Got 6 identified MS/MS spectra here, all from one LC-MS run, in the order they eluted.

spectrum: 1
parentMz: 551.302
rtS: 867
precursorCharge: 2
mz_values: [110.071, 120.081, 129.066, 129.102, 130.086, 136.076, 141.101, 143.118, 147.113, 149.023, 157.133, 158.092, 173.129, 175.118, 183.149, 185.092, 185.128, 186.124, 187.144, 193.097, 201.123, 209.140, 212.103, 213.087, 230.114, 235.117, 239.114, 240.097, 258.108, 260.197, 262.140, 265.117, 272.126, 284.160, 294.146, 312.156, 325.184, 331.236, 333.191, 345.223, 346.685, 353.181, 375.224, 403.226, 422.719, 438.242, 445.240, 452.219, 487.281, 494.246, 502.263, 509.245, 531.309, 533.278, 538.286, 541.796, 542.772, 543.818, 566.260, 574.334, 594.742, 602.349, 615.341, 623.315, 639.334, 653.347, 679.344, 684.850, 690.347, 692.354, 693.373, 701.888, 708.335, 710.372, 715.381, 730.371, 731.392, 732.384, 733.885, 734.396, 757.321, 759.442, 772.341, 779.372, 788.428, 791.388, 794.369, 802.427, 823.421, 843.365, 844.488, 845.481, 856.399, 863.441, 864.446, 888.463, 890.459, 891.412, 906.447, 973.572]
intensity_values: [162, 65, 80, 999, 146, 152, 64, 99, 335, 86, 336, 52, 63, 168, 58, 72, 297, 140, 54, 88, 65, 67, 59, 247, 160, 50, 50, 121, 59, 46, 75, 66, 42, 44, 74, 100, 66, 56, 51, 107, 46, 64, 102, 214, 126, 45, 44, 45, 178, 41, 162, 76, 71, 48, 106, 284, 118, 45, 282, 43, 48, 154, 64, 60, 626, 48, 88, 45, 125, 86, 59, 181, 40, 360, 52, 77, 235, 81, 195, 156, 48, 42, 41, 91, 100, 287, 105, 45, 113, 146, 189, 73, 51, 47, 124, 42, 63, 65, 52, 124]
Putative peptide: QQIEAAEAIK isolated at M+1 [almost certain, 99%]
Theoretical neutral mass: 1099.5873 Da
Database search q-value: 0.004
What each peak is: {"147.113": "y1", "260.197": "y2", "331.236": "y3", "531.309": "y5", "602.349": "y6", "731.392": "y7", "844.488": "y8", "129.102": "y1-H2O", "130.086": "y1-NH3", "239.114": "b2-H2O", "240.097": "b2-NH3", "353.181": "b3-NH3", "623.315": "b6-H2O", "541.796": "precursor-H2O^2"}

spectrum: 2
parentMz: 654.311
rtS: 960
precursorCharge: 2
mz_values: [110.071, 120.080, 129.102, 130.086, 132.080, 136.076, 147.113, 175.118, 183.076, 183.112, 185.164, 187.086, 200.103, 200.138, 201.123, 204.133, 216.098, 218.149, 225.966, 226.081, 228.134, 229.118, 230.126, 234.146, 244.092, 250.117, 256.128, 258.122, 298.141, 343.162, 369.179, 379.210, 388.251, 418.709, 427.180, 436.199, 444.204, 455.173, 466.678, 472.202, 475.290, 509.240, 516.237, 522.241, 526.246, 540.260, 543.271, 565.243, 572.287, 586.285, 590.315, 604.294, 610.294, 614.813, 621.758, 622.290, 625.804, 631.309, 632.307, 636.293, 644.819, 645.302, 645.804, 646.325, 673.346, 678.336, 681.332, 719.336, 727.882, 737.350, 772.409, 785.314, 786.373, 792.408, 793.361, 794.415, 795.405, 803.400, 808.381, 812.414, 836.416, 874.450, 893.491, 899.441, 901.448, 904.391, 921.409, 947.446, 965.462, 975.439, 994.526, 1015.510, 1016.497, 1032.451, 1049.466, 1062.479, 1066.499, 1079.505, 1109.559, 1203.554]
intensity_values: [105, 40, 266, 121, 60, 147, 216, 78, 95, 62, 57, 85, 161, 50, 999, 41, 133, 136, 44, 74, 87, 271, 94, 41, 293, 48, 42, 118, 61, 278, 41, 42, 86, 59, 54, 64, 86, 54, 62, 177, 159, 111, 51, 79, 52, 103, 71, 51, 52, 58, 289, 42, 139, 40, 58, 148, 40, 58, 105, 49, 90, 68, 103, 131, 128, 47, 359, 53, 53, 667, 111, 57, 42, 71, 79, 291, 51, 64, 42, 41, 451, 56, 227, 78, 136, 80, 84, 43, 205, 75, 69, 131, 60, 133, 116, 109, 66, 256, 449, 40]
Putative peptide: DINEVM[+15.9949]N[+0.9840]SGLAK [almost certain, 99%]
Theoretical neutral mass: 1306.6075 Da
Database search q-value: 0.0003
What each peak is: {"147.113": "y1", "218.149": "y2", "388.251": "y4", "475.290": "y5", "590.315": "y6", "737.350": "y7", "369.179": "y7^2", "836.416": "y8", "418.709": "y8^2", "965.462": "y9", "1079.505": "y10", "540.260": "y10^2", "229.118": "b2", "343.162": "b3", "472.202": "b4", "129.102": "y1-H2O", "130.086": "y1-NH3", "200.138": "y2-H2O", "719.336": "y7-H2O", "947.446": "y9-H2O", "1015.510": "y10-CH4SO", "1062.479": "y10-NH3", "455.173": "b4-NH3", "201.123": "a2", "645.302": "precursor-H2O^2", "645.804": "precursor-NH3^2", "216.098": "int(NE-CO)", "226.081": "int(NE-H2O)", "228.134": "int(IN)", "244.092": "int(NE)"}

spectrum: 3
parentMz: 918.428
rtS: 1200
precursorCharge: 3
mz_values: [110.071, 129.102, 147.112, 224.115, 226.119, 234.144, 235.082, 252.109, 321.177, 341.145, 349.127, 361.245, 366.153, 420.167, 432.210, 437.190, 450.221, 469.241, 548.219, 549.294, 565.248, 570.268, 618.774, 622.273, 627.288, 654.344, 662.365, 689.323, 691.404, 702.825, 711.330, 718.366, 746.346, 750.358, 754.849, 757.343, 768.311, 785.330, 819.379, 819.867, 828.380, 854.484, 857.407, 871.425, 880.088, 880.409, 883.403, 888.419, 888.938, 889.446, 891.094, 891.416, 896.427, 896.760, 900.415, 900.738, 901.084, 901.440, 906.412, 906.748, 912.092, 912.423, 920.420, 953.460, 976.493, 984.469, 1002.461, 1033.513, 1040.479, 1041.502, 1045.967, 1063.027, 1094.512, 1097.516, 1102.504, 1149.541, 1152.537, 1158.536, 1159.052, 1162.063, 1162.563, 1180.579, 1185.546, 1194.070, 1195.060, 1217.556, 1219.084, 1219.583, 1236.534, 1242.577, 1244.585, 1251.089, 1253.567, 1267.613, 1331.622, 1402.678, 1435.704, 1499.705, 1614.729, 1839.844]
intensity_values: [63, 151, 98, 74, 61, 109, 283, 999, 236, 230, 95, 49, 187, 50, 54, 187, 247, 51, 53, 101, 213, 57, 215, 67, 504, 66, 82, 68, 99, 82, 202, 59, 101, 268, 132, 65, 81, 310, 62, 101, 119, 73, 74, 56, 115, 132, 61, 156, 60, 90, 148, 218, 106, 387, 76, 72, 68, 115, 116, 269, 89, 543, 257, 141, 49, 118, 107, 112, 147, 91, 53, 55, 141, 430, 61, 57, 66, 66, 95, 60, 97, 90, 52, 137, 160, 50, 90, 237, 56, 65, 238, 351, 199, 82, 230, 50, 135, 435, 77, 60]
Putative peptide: NHNAQGYKPQDPASFGSGSM[+15.9949]LVESSK isolated at M+1 [almost certain, 99%]
Theoretical neutral mass: 2751.2559 Da
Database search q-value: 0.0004
What each peak is: {"147.112": "y1", "234.144": "y2", "321.177": "y3", "450.221": "y4", "549.294": "y5", "662.365": "y6", "896.427": "y8", "953.460": "y9", "1040.479": "y10", "1097.516": "y11", "1244.585": "y12", "1331.622": "y13", "1402.678": "y14", "1499.705": "y15", "750.358": "y15^2", "1614.729": "y16", "1839.844": "y18", "920.420": "y18^2", "984.469": "y19^2", "1094.512": "y21^2", "1158.536": "y22^2", "1194.070": "y23^2", "1251.089": "y24^2", "252.109": "b2", "366.153": "b3", "437.190": "b4", "565.248": "b5", "622.273": "b6", "785.330": "b7", "1253.567": "b11", "627.288": "b11^2", "711.330": "b13^2", "754.849": "b14^2", "828.380": "b15^2", "900.415": "b17^2", "1045.967": "b20^2", "1102.504": "b21^2", "129.102": "y1-H2O", "432.210": "y4-H2O", "976.493": "y10-CH4SO", "1033.513": "y11-CH4SO", "1180.579": "y12-CH4SO", "1267.613": "y13-CH4SO", "1435.704": "y15-CH4SO", "1149.541": "y22-H2O^2", "1162.063": "y23-CH4SO^2", "1185.546": "y23-NH3^2", "1219.084": "y24-CH4SO^2", "1242.577": "y24-NH3^2", "235.082": "b2-NH3", "349.127": "b3-NH3", "420.167": "b4-NH3", "548.219": "b5-NH3", "768.311": "b7-NH3", "1236.534": "b11-NH3", "618.774": "b11-NH3^2", "702.825": "b13-NH3^2", "746.346": "b14-NH3^2", "819.379": "b15-H2O^2", "819.867": "b15-NH3^2", "891.416": "b17-H2O^2", "224.115": "a2", "757.343": "a7", "896.760": "precursor-CH4SO^3", "912.092": "precursor-H2O^3", "912.423": "precursor-NH3^3", "226.119": "int(PQ)", "341.145": "int(PQD)", "469.241": "int(KPQD)", "110.071": "H immonium", "1162.563": "y23-CH4SO^2 isotope", "1219.583": "y24-CH4SO^2 isotope"}

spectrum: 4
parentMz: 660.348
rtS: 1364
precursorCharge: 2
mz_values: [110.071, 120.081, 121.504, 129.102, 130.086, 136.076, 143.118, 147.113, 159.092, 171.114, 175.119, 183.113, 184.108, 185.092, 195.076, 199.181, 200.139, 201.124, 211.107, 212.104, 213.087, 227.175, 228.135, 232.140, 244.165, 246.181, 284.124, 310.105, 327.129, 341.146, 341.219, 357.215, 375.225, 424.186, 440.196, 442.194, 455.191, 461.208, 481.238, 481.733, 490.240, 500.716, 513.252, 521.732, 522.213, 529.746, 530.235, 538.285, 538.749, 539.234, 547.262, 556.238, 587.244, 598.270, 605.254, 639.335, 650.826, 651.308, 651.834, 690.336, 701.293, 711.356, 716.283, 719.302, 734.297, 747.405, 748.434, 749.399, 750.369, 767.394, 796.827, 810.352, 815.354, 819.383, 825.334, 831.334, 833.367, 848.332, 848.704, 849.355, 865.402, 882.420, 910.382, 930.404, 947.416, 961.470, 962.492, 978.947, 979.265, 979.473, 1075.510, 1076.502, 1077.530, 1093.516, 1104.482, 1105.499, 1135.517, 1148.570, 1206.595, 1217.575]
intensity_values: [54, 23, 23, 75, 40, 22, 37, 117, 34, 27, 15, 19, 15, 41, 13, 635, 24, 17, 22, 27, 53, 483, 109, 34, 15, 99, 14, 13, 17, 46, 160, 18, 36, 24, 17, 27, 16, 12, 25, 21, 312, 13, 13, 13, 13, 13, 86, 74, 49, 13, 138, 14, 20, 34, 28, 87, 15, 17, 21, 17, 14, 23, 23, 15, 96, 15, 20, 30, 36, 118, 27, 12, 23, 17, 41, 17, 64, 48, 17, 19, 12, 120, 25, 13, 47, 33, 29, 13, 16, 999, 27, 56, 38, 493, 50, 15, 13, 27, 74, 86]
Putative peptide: ILNPDQTYEVK [almost certain, 99%]
Theoretical neutral mass: 1318.6769 Da
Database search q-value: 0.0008
What each peak is: {"147.113": "y1", "246.181": "y2", "375.225": "y3", "538.285": "y4", "639.335": "y5", "767.394": "y6", "882.420": "y7", "979.473": "y8", "490.240": "y8^2", "1093.516": "y9", "547.262": "y9^2", "1206.595": "y10", "227.175": "b2", "341.219": "b3", "129.102": "y1-H2O", "130.086": "y1-NH3", "357.215": "y3-H2O", "750.369": "y6-NH3", "865.402": "y7-NH3", "961.470": "y8-H2O", "481.238": "y8-H2O^2", "1075.510": "y9-H2O", "538.749": "y9-NH3^2", "199.181": "a2", "651.834": "precursor-NH3^2", "184.108": "int(NP-CO)", "185.092": "int(PD-CO)", "200.139": "int(LN-CO)", "212.104": "int(NP)", "213.087": "int(PD)", "228.135": "int(LN)", "327.129": "int(NPD)", "341.146": "int(PDQ)", "442.194": "int(PDQT)", "455.191": "int(NPDQ)", "605.254": "int(PDQTY)", "734.297": "int(PDQTYE)", "136.076": "Y immonium"}

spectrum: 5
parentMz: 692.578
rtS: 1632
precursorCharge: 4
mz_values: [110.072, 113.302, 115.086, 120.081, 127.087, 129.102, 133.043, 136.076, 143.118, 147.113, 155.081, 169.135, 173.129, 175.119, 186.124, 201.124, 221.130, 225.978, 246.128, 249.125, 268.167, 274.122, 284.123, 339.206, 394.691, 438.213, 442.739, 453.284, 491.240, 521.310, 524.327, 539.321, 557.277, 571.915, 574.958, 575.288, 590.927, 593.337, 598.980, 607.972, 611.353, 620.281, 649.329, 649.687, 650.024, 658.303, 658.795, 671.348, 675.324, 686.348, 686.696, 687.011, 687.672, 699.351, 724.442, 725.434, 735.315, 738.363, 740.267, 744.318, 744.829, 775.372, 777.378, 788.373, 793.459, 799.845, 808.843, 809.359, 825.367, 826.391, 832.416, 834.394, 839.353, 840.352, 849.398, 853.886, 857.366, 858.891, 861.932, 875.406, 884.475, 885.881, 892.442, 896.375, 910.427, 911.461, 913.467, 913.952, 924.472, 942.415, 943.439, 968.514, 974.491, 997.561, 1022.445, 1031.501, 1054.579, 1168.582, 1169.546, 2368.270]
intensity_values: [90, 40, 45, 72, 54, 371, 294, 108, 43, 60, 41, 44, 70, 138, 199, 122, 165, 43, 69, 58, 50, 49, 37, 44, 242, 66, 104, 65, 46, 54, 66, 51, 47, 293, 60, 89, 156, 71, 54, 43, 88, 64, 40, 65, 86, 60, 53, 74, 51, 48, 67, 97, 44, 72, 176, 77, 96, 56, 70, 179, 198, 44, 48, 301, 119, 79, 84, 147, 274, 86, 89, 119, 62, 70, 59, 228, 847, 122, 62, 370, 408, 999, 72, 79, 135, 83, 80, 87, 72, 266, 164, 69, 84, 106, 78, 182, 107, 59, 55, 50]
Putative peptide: GKPVAASLC[+57.0215]IGPEGDM[+15.9949]HGVSPGEC[+57.0215]AVR [almost certain, 98%]
Theoretical neutral mass: 2766.2888 Da
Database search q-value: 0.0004
What each peak is: {"175.119": "y1", "788.373": "y7", "394.691": "y7^2", "875.406": "y8", "438.213": "y8^2", "974.491": "y9", "1031.501": "y10", "658.303": "y12^2", "744.318": "y14^2", "808.843": "y15^2", "857.366": "y16^2", "571.915": "y16^3", "885.881": "y17^2", "590.927": "y17^3", "942.415": "y18^2", "1022.445": "y19^2", "186.124": "b2", "453.284": "b5", "524.327": "b6", "611.353": "b7", "724.442": "b8", "884.475": "b9", "442.739": "b9^2", "997.561": "b10", "1054.579": "b11", "735.315": "y14-H2O^2", "799.845": "y15-H2O^2", "853.886": "y17-CH4SO^2", "910.427": "y18-CH4SO^2", "593.337": "b7-H2O", "127.087": "int(GP-CO)", "155.081": "int(GP)", "173.129": "int(SL-CO)", "201.124": "int(SL)", "246.128": "int(LC[+57.0215]-CO)", "268.167": "int(PVA)", "274.122": "int(LC[+57.0215])", "284.123": "int(GPE)", "339.206": "int(PVAA)", "539.321": "int(PVAASL)", "110.072": "H immonium", "133.043": "C(cam) immonium"}

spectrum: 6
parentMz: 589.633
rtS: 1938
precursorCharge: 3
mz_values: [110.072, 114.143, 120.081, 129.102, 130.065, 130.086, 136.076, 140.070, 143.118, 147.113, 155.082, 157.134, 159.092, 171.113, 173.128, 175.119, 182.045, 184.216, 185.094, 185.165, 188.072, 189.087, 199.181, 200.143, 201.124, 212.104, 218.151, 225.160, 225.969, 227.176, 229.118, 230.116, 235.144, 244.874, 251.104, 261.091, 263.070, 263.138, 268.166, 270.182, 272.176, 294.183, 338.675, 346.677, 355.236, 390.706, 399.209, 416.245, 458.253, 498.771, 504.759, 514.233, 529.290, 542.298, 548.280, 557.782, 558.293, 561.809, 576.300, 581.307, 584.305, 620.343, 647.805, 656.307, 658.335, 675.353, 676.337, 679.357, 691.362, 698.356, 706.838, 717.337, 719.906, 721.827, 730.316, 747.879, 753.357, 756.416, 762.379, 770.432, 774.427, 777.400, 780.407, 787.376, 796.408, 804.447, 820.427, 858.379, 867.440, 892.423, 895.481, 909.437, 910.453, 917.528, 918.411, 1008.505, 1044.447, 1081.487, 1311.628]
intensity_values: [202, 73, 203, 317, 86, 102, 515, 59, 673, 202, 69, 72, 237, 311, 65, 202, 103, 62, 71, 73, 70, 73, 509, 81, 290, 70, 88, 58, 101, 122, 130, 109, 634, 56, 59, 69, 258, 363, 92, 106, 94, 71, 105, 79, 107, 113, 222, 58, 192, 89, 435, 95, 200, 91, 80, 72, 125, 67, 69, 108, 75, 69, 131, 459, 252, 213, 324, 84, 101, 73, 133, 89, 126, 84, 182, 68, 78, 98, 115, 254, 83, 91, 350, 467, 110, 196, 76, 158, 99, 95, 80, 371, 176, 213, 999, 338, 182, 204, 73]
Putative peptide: IIQTPGLWQSEN[+0.9840]HSR [almost certain, 98%]
Theoretical neutral mass: 1765.8747 Da
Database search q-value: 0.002
What each peak is: {"175.119": "y1", "399.209": "y3", "514.233": "y4", "730.316": "y6", "858.379": "y7", "1044.447": "y8", "1311.628": "y11", "656.307": "y11^2", "706.838": "y12^2", "227.176": "b2", "355.236": "b3", "647.805": "y11-NH3^2", "199.181": "a2", "110.072": "H immonium", "159.092": "W immonium"}

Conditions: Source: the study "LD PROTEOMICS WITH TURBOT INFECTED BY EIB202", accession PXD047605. Sample from Scophthalmus maximus. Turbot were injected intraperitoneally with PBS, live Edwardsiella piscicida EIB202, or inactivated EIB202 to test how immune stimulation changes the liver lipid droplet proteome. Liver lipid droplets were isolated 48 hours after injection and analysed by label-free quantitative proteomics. Sample conditions: material: liver lipid droplets; time: 48 hours post-injection; treatment: PBS injection (control). enzyme=trypsin. Fragmentation by HCD; spectra measured on Q Exactive HF.